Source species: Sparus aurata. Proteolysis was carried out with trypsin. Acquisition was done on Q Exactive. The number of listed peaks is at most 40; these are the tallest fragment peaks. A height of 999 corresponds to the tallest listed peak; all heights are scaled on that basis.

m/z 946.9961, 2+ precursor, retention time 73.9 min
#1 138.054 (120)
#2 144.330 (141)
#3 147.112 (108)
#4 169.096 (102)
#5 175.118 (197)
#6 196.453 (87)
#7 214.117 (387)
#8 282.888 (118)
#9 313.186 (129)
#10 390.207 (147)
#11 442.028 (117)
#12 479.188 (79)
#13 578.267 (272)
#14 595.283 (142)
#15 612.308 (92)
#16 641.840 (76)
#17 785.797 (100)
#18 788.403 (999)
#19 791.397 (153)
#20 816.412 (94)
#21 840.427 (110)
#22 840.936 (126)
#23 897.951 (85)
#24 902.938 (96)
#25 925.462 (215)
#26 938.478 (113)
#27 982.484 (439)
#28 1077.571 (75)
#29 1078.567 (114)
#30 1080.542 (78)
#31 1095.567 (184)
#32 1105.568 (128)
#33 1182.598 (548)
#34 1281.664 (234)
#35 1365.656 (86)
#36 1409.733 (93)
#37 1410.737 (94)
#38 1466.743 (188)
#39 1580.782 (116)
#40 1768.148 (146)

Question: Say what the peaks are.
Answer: 175.118 = y1, 214.117 = b2, 313.186 = b3, 390.207 = y4, 578.267 = y6, 595.283 = b7-NH3, 612.308 = b7, 788.403 = y8, 840.427 = y18^2+, 840.936 = y18^2+ isotope, 925.462 = y9, 938.478 = precursor-NH3^2+, 982.484 = y10, 1077.571 = a12, 1095.567 = y11, 1105.568 = b12, 1182.598 = y12, 1281.664 = y13, 1409.733 = y15, 1410.737 = y15 isotope, 1466.743 = y16, 1580.782 = y17

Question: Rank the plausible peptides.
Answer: VNVNGGAVSLGHPIGMSGAR (prob. 99%)

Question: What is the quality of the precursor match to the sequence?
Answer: Expected m/z 946.9916; deviation +4.7 ppm.

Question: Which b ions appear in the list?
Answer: b2, b3, b7 and b12.

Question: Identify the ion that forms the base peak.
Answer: m/z 788.403: y8, the last 8 residues (PIGMSGAR), charge 1+.